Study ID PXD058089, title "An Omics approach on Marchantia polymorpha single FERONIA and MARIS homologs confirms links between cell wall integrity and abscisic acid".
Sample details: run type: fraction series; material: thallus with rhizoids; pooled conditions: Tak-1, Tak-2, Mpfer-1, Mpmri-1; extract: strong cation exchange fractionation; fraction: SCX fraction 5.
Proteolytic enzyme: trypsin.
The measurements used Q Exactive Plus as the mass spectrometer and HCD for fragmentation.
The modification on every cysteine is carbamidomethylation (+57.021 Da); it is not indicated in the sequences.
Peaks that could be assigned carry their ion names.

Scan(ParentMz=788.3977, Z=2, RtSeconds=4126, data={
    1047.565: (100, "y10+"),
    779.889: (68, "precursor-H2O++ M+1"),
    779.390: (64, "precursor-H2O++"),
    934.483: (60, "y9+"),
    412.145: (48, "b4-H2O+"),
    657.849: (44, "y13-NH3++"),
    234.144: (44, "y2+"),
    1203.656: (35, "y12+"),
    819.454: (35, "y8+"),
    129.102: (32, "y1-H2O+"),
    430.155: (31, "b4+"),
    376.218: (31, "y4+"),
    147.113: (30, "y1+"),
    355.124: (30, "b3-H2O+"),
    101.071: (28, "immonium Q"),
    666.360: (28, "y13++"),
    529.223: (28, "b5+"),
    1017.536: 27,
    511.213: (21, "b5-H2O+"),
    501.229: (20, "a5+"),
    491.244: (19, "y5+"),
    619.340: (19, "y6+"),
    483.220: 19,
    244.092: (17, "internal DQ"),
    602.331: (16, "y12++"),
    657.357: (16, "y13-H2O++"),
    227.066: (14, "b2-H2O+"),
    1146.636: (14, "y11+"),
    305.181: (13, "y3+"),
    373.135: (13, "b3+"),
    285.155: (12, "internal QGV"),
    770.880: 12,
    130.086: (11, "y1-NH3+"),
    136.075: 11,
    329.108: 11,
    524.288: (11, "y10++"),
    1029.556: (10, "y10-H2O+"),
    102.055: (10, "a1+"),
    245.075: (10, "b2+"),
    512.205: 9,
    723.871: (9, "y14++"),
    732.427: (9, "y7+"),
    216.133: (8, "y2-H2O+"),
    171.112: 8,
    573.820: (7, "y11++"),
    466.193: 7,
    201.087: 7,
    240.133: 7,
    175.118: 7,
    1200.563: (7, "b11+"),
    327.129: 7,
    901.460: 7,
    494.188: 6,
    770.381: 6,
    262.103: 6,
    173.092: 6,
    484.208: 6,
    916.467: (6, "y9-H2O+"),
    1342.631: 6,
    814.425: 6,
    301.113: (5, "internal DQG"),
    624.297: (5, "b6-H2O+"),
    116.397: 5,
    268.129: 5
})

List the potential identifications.
* EDQGVLDSLKDAASK	near certain

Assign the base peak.
m/z 1047.565 is due to y10+, that is, the last 10 residues (LDSLKDAASK), charge 1+.

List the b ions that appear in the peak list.
b2, b3, b4, b5 and b11.

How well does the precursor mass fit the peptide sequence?
We calculate m/z 788.3967, so the error is +1.3 ppm.